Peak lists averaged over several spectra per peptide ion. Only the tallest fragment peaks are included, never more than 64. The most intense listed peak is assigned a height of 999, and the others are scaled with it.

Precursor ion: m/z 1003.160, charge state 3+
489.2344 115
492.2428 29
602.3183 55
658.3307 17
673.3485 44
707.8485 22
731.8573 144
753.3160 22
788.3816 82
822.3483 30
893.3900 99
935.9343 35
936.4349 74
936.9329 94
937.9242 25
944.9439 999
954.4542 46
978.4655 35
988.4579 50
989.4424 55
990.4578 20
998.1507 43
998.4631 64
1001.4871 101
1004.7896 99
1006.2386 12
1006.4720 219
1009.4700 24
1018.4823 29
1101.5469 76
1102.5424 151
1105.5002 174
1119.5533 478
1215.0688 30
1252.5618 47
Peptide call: NTYLSENALIPGSANPLFSTEDAIEANR (prob. 0.99)
Modified residues: none; Matched intensity: 90%; Bond coverage: 14 of 27; Residues the ladder does not order: N1-L4, E6-N7, P11-N15, P16-L17, T20-E21, E25-R28
Peak assignments: 489.2344 is y4; 602.3183 is y5; 673.3485 is y6; 788.3816 is y7; 1018.4823 is y9; 1105.5002 is y10; 1252.5618 is y11; 731.8573 is y13++; 944.9439 is y18++; 1001.4871 is y19++; 1215.0688 is y23++; 492.2428 is b4; 822.3483 is b7; 893.3900 is b8; 1006.4720 is b9; 1119.5533 is b10; 935.9343 is y18-H2O++; 936.4349 is y18-NH3++; 988.4579 is b9-H2O; 989.4424 is b9-NH3; 1101.5469 is b10-H2O; 1102.5424 is b10-NH3; 978.4655 is a9; 936.9329 is y18-NH3++ M+1; 990.4578 is b9-NH3 M+1

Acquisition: Species sampled: Zea mays. Precursor fragmentation: CID.